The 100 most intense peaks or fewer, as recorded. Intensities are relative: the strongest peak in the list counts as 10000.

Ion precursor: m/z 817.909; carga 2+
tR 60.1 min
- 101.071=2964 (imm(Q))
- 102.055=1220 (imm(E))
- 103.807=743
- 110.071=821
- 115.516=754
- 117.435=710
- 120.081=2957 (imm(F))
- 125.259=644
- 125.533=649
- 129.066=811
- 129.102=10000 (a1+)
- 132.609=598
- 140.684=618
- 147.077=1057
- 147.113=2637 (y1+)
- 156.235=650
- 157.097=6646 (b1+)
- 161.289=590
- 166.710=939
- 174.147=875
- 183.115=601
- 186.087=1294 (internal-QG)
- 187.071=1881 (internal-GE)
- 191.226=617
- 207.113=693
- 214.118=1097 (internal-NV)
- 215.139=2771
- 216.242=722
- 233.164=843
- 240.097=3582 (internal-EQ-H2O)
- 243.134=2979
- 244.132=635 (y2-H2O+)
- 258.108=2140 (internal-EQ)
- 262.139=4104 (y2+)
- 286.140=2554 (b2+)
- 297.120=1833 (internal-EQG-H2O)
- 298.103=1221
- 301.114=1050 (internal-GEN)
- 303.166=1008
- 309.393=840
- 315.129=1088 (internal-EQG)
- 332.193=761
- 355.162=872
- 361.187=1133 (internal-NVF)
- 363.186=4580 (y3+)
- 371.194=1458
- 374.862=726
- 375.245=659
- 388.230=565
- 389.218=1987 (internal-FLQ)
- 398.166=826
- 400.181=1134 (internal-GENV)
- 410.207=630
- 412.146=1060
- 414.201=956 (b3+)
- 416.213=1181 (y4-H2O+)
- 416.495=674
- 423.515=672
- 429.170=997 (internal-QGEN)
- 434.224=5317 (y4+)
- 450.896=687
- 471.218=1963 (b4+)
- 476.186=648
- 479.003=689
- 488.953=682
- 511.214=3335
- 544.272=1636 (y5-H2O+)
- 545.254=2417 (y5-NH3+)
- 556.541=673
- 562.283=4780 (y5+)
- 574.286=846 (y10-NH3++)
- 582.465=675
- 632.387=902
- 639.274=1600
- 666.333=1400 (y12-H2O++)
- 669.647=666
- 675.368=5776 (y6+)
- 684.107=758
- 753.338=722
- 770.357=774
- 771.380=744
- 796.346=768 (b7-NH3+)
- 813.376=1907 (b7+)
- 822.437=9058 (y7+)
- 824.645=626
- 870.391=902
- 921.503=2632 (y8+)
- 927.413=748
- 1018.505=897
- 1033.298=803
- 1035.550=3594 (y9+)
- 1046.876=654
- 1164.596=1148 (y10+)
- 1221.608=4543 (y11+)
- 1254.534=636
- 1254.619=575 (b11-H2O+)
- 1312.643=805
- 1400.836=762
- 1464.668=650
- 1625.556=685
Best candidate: (carb)-LEQGENVFLQATDK
Est. probability: 0.99
PTMs: carbamylation on the N-terminus | Elemental formula: C70H111N19O26 | Bond coverage: 13 of 13 | Source protein: Complement C1q subcomponent subunit B (C1QB, P02746) | Position in protein: 216-229 | Protein's organism: Homo sapiens | Observed mass: 1633.803 Da

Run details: Organism of origin: Homo sapiens. Sample details: clinical group: histologically normal; time: adult; material: lung; extract: basic reversed-phase peptide fractionation; method: basic reversed-phase fractionation, LTQ Orbitrap Velos; fraction: 02. Digestion: trypsin. Fragmentation technique: HCD.